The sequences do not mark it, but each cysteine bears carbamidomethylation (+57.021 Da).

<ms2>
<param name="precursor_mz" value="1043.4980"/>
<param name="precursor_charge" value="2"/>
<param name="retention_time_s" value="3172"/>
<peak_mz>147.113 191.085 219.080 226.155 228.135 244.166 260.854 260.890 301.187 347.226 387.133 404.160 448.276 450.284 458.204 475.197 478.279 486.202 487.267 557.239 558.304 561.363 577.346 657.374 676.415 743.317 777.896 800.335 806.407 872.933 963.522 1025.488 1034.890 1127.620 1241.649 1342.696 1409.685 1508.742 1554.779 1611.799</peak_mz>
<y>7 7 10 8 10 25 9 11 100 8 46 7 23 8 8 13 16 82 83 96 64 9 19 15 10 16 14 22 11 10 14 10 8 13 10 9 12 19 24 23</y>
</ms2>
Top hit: SMANAGPDTNGSQFFITTVK
Estimated confidence: 99%
Mods: none
Explained intensity: 26%
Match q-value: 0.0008
Measured neutral mass: 2084.981 Da
Ions assigned:
387.133 → b4-NH3+
1554.779 → y14+
448.276 → y4+
1611.799 → y15+
777.896 → y14++
475.197 → b5+
1127.620 → y10+
806.407 → y15++
219.080 → b2+
1241.649 → y11+
1342.696 → y12+
561.363 → y5+
347.226 → y3+
191.085 → a2+
147.113 → y1+
404.160 → b4+

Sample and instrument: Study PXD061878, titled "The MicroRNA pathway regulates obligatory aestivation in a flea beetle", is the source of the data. The specimen is from Psylliodes chrysocephalus. Conditions of this sample: material: whole body, adult females (pool of 4). Proteins were subjected to digestion with trypsin. MS instrument: Q Exactive | fragmentation: HCD.